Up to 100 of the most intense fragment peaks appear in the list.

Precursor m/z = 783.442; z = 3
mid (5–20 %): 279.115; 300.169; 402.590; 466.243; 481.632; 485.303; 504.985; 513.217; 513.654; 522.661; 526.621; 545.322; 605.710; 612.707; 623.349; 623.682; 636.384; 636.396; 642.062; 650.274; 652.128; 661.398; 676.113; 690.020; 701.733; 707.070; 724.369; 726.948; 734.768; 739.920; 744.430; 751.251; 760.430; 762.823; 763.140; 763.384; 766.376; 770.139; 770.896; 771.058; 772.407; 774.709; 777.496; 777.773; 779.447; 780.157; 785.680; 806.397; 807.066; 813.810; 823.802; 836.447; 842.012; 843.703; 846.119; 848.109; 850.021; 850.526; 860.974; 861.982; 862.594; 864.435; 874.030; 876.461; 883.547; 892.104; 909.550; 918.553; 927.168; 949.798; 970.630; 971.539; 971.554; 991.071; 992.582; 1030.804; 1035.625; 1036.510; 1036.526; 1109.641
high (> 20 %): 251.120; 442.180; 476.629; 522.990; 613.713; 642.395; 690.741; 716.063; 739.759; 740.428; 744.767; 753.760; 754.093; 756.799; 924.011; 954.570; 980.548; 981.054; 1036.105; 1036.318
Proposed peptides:
#1 MFYAHFVLSKRGPLAKIWLA - highly likely
Modified residues: none
Formula: C115H174N28O23S
Explained intensity: 22%
Observed mass: 2347.304 Da
Order not shown by the fragments: F6-V7, L8-K16, W18-A20
Ion assignments: 726.948 = y13++ | 850.021 = y15++ | 918.553 = y16++ | 636.384 = y17+++ | 690.741 = y18+++ | 739.759 = y19+++ | 279.115 = b2 | 442.180 = b3 | 513.217 = b4 | 650.274 = b5 | 924.011 = b16++ | 980.548 = b17++ | 661.398 = y12-H2O++ | 909.550 = y16-H2O++ | 971.554 = b17-H2O++ | 251.120 = a2 | 777.773 = precursor-NH3+++ | 850.526 = y15++ isotope | 981.054 = b17++ isotope

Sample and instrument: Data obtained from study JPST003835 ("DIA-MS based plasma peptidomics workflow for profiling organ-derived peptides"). This sample is of Mus musculus origin. Conditions of this sample: material: kidney; extract: endogenous peptide extract. Digestion enzyme: none used. Instrument of acquisition: timsTOF HT.